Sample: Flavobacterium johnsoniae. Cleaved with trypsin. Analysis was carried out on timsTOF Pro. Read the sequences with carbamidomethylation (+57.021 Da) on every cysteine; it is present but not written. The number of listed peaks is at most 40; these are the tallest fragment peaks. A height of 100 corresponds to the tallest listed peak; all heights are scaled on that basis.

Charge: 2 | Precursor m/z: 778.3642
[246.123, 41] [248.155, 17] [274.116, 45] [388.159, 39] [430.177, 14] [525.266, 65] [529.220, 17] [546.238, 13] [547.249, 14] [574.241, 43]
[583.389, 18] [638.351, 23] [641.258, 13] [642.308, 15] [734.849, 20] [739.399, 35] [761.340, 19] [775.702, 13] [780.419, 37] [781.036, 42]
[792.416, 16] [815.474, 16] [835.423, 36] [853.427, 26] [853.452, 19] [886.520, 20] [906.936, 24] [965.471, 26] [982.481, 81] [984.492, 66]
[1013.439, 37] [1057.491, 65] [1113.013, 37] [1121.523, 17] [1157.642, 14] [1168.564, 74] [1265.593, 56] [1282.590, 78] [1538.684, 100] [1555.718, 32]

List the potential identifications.
1) SWNWENTLNYTK (99%)

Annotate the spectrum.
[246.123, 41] [a2] [248.155, 17] [none] [274.116, 45] [b2] [388.159, 39] [b3] [430.177, 14] [none] [525.266, 65] [y4] [529.220, 17] [none] [546.238, 13] [none] [547.249, 14] [none] [574.241, 43] [b4]
[583.389, 18] [none] [638.351, 23] [y5] [641.258, 13] [none] [642.308, 15] [none] [734.849, 20] [y11^2] [739.399, 35] [y6] [761.340, 19] [none] [775.702, 13] [none] [780.419, 37] [none] [781.036, 42] [none]
[792.416, 16] [none] [815.474, 16] [none] [835.423, 36] [y7-H2O] [853.427, 26] [none] [853.452, 19] [y7] [886.520, 20] [none] [906.936, 24] [none] [965.471, 26] [y8-NH3] [982.481, 81] [y8] [984.492, 66] [none]
[1013.439, 37] [b8-H2O] [1057.491, 65] [none] [1113.013, 37] [none] [1121.523, 17] [none] [1157.642, 14] [none] [1168.564, 74] [y9] [1265.593, 56] [y10-NH3] [1282.590, 78] [y10] [1538.684, 100] [none] [1555.718, 32] [precursor]